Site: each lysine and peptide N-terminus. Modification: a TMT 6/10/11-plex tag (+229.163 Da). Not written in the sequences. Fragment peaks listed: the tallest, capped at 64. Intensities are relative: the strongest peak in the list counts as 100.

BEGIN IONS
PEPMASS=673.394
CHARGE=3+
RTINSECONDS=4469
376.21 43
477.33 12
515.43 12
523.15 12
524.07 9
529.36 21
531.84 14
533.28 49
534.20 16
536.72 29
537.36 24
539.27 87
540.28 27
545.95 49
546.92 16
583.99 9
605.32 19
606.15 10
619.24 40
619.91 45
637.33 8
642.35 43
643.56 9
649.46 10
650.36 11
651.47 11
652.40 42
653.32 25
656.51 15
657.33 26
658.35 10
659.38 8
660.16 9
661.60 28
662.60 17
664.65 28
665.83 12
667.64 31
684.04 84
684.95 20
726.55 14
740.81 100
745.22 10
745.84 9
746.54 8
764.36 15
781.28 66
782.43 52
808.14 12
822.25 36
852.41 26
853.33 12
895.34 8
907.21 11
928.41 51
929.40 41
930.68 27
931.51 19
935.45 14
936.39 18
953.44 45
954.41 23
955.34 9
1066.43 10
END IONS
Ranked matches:
1. AVELPLTHFELYK	99%
Calculated monoisotopic mass: 2017.1654 Da; Bonds covered: 9 of 12; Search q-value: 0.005; Protein match: 26S proteasome regulatory subunit 6B (PSMC4, P43686); Residues: 180-192; Order not shown by the fragments: A1-E3, P5-L6
Fragment ions: y1 (376.21) | b7²⁺ (477.33) | y6²⁺ (533.28) | y2 (539.27) | y2 M+1 (540.28) | b8²⁺ (545.95) | y7²⁺ (583.99) | b9²⁺ (619.24) | b4 (642.35) | y3 (652.40) | precursor-H2O³⁺ (667.64) | b10²⁺ (684.04) | b11²⁺ (740.81) | y10²⁺ (745.84) | y4-NH3 (764.36) | y4 (781.28) | b12²⁺ (822.25) | b6 (852.41) | b6 M+1 (853.33) | y5 (928.41) | b7-H2O (935.45) | b7 (953.44) | b7 M+1 (954.41)

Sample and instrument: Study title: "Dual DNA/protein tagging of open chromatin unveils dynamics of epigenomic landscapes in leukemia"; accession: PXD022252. The biological material was derived from Homo sapiens. The sample: material: nuclear lysate; extract: streptavidin enrichment of biotin-tagged chromatin proteins. Protein digestion was performed with trypsin. Acquisition details: instrument LTQ Orbitrap, fragmentation CID. Expect fragment mass errors of up to 0.5 m/z.